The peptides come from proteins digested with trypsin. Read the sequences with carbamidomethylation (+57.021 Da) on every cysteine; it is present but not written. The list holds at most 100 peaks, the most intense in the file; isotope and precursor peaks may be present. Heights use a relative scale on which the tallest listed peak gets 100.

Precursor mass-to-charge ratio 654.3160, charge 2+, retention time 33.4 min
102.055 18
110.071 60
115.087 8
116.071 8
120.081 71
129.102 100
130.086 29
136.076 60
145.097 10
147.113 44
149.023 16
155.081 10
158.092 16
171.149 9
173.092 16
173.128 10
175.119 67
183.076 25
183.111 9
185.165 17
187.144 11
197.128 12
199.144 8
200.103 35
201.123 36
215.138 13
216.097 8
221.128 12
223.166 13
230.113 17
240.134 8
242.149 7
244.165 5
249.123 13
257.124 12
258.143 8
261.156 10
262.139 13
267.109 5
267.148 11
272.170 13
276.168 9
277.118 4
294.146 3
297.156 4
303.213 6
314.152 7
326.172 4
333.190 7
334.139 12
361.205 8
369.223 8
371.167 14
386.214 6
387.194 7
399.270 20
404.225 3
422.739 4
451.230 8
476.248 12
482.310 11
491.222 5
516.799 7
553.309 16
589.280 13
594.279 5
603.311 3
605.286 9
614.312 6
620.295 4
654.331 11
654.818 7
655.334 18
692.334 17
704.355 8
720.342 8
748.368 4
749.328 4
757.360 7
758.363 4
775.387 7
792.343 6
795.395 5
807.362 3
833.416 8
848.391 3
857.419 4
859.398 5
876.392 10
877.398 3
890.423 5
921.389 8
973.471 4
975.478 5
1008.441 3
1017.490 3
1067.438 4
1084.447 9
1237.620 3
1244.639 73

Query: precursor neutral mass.
Neutral mass = 2 × (m/z − 1.00728) = 1306.617 Da.

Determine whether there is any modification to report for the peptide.
No, there is none to report.

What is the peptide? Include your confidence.
AQADFAVESQNK
Match confidence: confident

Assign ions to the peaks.
- y1, 147.113
- y2, 261.156
- y4, 476.248
- y5, 605.286
- y6, 704.355
- y7, 775.387
- b2, 200.103
- y1-H2O, 129.102
- y1-NH3, 130.086
- b2-NH3, 183.076
- imm E, 102.055
- imm F, 120.081

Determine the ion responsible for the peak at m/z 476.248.
Peak m/z 476.248 -> y4: the last 4 residues (SQNK), charge 1+.

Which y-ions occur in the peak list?
y1, y2, y4, y5, y6 and y7.